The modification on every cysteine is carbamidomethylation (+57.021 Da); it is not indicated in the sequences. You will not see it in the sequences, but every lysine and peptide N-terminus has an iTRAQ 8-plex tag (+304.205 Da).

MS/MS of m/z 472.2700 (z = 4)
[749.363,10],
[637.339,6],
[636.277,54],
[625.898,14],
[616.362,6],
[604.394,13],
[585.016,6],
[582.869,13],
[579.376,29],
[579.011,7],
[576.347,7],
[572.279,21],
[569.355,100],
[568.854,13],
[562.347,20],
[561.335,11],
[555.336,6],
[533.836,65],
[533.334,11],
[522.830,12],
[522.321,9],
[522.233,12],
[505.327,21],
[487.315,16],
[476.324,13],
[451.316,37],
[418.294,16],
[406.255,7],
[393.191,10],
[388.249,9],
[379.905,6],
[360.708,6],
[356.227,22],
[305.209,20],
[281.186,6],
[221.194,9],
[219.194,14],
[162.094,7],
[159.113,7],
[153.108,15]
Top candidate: TLKDAINEAM[Oxidation]R - firm
Modified residues: oxidation on M10 | Elemental formula: C66[13C]14H140N22[15N]2O25S | Explained intensity: 48% | Residues the ladder does not order: L2-K3, A9-R11
Annotated peaks:
[749.363,10] y6,
[637.339,6] ?,
[636.277,54] y5,
[625.898,14] b6++,
[616.362,6] ?,
[604.394,13] ?,
[585.016,6] ?,
[582.869,13] ?,
[579.376,29] ?,
[579.011,7] ?,
[576.347,7] ?,
[572.279,21] y5-CH4SO,
[569.355,100] b5++,
[568.854,13] ?,
[562.347,20] ?,
[561.335,11] ?,
[555.336,6] ?,
[533.836,65] b4++,
[533.334,11] ?,
[522.830,12] ?,
[522.321,9] ?,
[522.233,12] y4,
[505.327,21] ?,
[487.315,16] ?,
[476.324,13] b3++,
[451.316,37] ?,
[418.294,16] ?,
[406.255,7] b1,
[393.191,10] y3,
[388.249,9] ?,
[379.905,6] ?,
[360.708,6] ?,
[356.227,22] ?,
[305.209,20] cleaved tag,
[281.186,6] ?,
[221.194,9] ?,
[219.194,14] ?,
[162.094,7] ?,
[159.113,7] ?,
[153.108,15] ?

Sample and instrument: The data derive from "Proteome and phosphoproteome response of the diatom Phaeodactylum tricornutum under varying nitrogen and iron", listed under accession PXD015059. The sample was prepared from Phaeodactylum tricornutum. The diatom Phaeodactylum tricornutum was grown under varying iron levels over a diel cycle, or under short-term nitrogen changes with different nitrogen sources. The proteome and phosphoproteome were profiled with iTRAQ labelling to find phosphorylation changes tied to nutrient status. Conditions of this sample: material: cells. The digest was prepared with trypsin. The instrument in this experiment was LTQ Orbitrap Velos.